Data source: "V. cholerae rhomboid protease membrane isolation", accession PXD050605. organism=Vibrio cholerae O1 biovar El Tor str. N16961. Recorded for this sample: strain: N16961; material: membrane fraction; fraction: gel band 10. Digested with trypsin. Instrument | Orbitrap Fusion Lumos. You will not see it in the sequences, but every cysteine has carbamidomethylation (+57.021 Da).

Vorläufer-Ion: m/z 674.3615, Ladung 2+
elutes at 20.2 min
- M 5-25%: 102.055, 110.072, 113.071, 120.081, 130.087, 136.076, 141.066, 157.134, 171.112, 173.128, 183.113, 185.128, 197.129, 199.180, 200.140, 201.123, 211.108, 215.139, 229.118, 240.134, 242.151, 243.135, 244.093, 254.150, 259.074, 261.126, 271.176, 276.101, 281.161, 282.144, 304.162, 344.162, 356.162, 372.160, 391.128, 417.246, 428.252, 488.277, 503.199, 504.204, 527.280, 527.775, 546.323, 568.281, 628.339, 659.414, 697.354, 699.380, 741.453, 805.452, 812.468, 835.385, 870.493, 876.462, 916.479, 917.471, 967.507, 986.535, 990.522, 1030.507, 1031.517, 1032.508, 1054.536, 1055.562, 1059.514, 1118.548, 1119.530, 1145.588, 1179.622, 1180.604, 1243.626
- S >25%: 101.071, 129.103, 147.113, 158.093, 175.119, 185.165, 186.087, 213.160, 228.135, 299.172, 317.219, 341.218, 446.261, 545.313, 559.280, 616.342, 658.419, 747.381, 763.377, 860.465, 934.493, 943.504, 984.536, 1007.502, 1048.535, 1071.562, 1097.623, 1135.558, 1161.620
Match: IVQM(ox)LMAGAIER
Reliability: 65%
Other possibilities: IVQMLM(ox)AGAIER, 35%
The fragments leave the site open.
Protein's organism: Vibrio cholerae
Peak annotations for the leading candidate: 175.119 = y1, 304.162 = y2, 417.246 = y3, 488.277 = y4, 616.342 = y6, 747.381 = y7, 860.465 = y8, 1007.502 = y9, 1135.558 = y10, 568.281 = y10^2, 213.160 = b2, 341.218 = b3, 158.093 = y1-17, 943.504 = y9-64, 1071.562 = y10-64, 559.280 = y10-18^2, 185.165 = a2, 242.151 = GAI internal, 101.071 = Imm-Q, 102.055 = Imm-E
Likely co-fragmented peptide: NALNEM(ox)IVEGIK, charge 2, m/z 673.85; its peaks: 147.113 = y1, 186.087 = b2, 299.172 = b3, 317.219 = y3, 446.261 = y4, 805.452 = y7, 934.493 = y8, 1048.535 = y9, 1161.620 = y10